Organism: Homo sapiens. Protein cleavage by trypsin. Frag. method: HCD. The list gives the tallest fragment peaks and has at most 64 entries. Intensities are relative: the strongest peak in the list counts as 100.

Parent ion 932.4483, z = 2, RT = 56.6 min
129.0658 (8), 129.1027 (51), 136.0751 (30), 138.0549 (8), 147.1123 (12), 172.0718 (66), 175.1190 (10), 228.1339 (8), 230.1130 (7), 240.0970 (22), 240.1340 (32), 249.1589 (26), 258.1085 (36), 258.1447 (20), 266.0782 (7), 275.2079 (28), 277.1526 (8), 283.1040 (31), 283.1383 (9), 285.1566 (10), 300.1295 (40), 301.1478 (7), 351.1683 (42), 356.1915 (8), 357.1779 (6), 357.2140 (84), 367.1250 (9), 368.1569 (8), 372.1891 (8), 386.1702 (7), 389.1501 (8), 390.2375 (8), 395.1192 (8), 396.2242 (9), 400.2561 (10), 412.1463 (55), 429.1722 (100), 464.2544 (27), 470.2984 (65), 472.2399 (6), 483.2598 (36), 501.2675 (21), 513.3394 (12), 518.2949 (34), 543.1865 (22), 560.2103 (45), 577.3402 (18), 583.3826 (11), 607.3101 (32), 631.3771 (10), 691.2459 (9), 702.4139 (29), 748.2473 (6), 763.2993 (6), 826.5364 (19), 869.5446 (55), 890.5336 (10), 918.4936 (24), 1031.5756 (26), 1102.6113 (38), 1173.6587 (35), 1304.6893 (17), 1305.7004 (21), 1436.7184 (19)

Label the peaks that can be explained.
147.1123 [y(1)], 275.2079 [y(2)], 390.2375 [y(3)], 518.2949 [y(4)], 631.3771 [y(5)], 702.4139 [y(6)], 918.4936 [y(8)], 1031.5756 [y(9)], 1102.6113 [y(10)], 1173.6587 [y(11)], 1304.6893 [y(12)], 172.0718 [b(1)], 300.1295 [b(2)], 429.1722 [b(3)], 560.2103 [b(4)], 691.2459 [b(5)], 129.1027 [y(1)-H2O], 501.2675 [y(4)-NH3], 283.1040 [b(2)-NH3], 412.1463 [b(3)-NH3], 543.1865 [b(4)-NH3], 230.1130 [QE-CO internal], 240.0970 [QE-H2O internal], 258.1085 [QE internal], 357.1779 [IQD internal], 357.2140 [AALT internal], 372.1891 [QDK internal], 389.1501 [QEM internal], 1305.7004 [y(12) isotope]

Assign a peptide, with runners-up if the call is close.
(carb)-QQEMMAALTDAIQDKK (99%)

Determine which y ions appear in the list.
y1, y2, y3, y4, y5, y6, y8, y9, y10, y11 and y12.

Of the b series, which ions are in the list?
b1, b2, b3, b4 and b5.

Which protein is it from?
Stalled ribosome sensor GCN1 (GCN1, Q92616), residues 1415 to 1430.

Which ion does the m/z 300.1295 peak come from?
Ion: b(2). m/z: 300.1295. Corresponds to the first 2 residues (QQ), charge 1+.